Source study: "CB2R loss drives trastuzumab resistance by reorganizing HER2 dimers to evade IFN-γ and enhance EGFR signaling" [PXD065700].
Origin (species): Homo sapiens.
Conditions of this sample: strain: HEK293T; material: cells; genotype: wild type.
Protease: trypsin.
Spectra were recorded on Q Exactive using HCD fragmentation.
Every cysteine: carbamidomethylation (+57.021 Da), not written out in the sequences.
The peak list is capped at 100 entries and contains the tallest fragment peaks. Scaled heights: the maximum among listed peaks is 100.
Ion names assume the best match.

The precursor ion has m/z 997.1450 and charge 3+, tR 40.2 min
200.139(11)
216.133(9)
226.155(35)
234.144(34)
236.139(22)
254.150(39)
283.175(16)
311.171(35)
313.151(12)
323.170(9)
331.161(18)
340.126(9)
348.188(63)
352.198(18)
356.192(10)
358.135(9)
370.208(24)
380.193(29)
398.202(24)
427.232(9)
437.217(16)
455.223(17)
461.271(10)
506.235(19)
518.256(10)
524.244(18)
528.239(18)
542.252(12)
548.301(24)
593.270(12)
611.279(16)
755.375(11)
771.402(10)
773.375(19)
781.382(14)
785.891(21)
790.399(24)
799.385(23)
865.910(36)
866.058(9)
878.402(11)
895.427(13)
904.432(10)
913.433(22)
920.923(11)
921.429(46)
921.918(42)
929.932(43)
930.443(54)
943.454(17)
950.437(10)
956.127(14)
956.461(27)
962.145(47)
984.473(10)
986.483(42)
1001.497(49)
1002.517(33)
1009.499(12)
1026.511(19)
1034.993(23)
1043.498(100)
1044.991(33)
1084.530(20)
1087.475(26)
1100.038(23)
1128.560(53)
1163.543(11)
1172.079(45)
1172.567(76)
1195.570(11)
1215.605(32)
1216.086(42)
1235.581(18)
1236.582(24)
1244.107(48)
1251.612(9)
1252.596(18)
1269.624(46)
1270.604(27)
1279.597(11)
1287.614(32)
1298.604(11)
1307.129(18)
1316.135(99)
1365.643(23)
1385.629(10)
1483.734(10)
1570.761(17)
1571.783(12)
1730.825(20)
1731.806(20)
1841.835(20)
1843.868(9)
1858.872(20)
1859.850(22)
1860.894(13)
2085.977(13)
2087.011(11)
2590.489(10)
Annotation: no assignments
Best match: unknown
Observed mass: 2988.413 Da